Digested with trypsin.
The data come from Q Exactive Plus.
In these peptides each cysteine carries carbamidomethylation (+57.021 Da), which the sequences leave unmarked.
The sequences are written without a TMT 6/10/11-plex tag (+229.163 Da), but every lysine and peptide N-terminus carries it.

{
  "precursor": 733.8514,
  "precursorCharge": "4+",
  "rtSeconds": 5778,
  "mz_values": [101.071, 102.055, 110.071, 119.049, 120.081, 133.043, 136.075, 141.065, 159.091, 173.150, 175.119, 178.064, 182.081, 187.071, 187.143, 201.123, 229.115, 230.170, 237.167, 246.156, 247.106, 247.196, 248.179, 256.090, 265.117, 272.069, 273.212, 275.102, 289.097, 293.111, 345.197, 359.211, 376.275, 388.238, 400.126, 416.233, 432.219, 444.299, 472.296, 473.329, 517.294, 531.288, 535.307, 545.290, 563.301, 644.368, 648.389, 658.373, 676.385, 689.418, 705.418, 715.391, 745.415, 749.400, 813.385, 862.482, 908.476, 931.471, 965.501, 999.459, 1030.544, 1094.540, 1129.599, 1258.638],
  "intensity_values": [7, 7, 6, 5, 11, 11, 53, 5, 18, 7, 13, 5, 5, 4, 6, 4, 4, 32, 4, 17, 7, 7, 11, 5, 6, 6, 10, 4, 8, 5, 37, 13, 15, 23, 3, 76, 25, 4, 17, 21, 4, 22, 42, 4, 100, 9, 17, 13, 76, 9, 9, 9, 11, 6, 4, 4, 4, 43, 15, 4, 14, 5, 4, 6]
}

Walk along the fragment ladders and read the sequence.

The precursor appears at m/z 733.8514 with charge 4+; its neutral mass is 2931.376 Da.

y ions: C-terminus first, starting mass water plus a proton (19.018):
y1 175.119: +156.101 = R
y2 246.156: +71.037 = A
y 432.219: +186.063 = a gap that could be W, or A + D, or E + G
y 531.288: +99.069 = V
y 644.368: +113.080 = L/I
y 745.415: +101.047 = T
y 908.476: +163.061 = Y
y 965.501: +57.025 = G
y 1094.540: +129.039 = E
Subtracting the last y ion from MH+: 1837.84 = a gap of unknown composition

Reading the b ions from the N-terminus, with a proton (1.007) as the start:
b1 359.211: +358.204 = E with the terminal +229.16
b2 472.296: +113.085 = L/I
b3 658.373: +186.077 = W
b4 715.391: +57.018 = G
b6 931.471: +216.080 = a gap that could be D + T, or E + S
b7 1030.544: +99.073 = V
b8 1129.599: +99.055 = V
b9 1258.638: +129.039 = E

The complement of y 1094.540 lies 580.21 from b 1258.638: a gap of unknown composition

Putting the steps together: ELWG<gap 216.080>VVE<gap 580.21>EGYTLV<gap 186.063>AR. This is not a full sequence. L stands for leucine or isoleucine, which have the same mass.

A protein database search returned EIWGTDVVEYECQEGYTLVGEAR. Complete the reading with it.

The gap of 216.080 is TD, calculated 216.075.
The gap of 580.21 is YEC(cam)Q, calculated 580.195.
The gap of 186.063 is GE, calculated 186.064.
The whole peptide comes to 2931.380 Da, against 2931.376 measured.

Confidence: secure, 99%
Assigned peaks: 101.071 imm Q, 102.055 imm E, 133.043 imm C(cam), 136.075 imm Y, 159.091 imm W, 175.119 y(1)+, 230.170 whole tag, 246.156 y(2)+, 359.211 b(1)+, 432.219 y(4)+, 444.299 a(2)+, 472.296 b(2)+, 531.288 y(5)+, 644.368 y(6)+, 658.373 b(3)+, 715.391 b(4)+, 745.415 y(7)+, 908.476 y(8)+, 931.471 b(6)+, 965.501 y(9)+, 1030.544 b(7)+, 1094.540 y(10)+, 1129.599 b(8)+, 1258.638 b(9)+